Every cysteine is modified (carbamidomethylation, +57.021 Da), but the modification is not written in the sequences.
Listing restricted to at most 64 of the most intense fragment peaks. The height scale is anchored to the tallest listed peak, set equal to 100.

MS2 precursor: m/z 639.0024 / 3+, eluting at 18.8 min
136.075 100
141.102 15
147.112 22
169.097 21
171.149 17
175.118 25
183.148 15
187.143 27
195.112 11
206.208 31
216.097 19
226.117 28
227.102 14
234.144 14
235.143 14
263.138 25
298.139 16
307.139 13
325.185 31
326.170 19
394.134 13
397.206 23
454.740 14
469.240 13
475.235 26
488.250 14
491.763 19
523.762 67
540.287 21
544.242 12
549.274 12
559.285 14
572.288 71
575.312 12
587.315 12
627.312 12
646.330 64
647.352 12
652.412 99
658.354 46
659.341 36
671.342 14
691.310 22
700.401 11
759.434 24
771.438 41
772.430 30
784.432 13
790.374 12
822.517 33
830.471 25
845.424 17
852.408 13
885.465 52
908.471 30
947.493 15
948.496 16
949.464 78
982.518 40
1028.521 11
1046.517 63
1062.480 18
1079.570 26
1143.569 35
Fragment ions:
* 147.112 = y1 +K
* 852.408 = y7
* 949.464 = y8 +P
* 475.235 = y8^2
* 1046.517 = y9 +P
* 523.762 = y9^2
* 1143.569 = y10 +P
* 572.288 = y10^2
* 169.097 = b2 +AP
* 298.139 = b3 +Q[Deamidated]
* 397.206 = b4 +V
* 659.341 = b6 +YV
* 772.430 = b7 +L
* 885.465 = y8-CH4SO
* 982.518 = y9-CH4SO
* 491.763 = y9-CH4SO^2
* 1079.570 = y10-CH4SO
* 540.287 = y10-CH4SO^2
* 141.102 = a2
* 326.170 = PQ[Deamidated]V internal
* 136.075 = imm. Y
Best match: APQ[Deamidated]VYVLPPPAEEM[Oxidation]TKK, 70%; or APQVYVLPPPAEEM[Oxidation]TKK at M+1, 30%
The extra dalton could be deamidation or an isotope peak.

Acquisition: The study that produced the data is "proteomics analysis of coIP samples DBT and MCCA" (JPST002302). Organism of origin: Mus musculus. Experimental condition: genotype: wild type; treatment: anti-MCCA antibody pull-down. Digested with trypsin. The mass spectrometer used was Q Exactive, with HCD as the fragmentation method.